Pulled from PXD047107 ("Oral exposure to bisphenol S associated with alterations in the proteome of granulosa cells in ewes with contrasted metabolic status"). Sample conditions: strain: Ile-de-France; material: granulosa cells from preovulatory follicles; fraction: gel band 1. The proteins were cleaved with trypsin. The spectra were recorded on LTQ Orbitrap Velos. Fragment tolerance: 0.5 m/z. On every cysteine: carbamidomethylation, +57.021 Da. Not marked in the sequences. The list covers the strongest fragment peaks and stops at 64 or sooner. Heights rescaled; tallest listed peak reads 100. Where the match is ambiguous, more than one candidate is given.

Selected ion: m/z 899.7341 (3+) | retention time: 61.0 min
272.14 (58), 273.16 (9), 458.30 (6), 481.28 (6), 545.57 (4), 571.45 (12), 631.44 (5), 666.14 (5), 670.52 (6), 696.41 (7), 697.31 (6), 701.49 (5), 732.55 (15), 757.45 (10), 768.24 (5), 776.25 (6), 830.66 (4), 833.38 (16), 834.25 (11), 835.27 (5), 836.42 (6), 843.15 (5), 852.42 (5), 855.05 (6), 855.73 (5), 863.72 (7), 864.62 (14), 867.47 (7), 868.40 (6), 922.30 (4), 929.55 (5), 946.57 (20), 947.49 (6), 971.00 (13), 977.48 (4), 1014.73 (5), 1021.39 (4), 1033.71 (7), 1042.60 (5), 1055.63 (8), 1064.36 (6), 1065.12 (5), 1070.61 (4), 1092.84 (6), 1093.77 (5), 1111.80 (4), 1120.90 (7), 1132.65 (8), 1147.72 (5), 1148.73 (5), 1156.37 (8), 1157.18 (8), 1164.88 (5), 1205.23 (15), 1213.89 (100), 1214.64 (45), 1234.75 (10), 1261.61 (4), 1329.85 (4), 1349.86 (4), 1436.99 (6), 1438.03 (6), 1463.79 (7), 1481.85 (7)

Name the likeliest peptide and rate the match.
HNNDSQHIWESDSNEFSVIADPR [confident]

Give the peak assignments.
{"b21++": 1213.89, "y2": 272.14, "b8": 946.57, "b7": 833.38, "b12++": 732.55, "b16++": 971.00, "y5": 571.45, "b7 isotope": 834.25, "y7": 757.45, "y11": 1234.75, "b20++": 1156.37, "b9": 1132.65, "b6": 696.41, "b12": 1463.79, "y9": 1033.71, "b4": 481.28, "b8 isotope": 947.49, "y4": 458.30, "y6": 670.52, "b17++": 1014.73, "b8-NH3": 929.55, "y10": 1147.72, "b10++": 631.44, "b10": 1261.61, "y12": 1349.86}

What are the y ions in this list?
y2, y4, y5, y6, y7, y9, y10, y11 and y12.

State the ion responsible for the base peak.
m/z 1213.89 is identified as b21++, representing the first 21 residues (HNNDSQHIWESDSNEFSVIAD), charge 2+.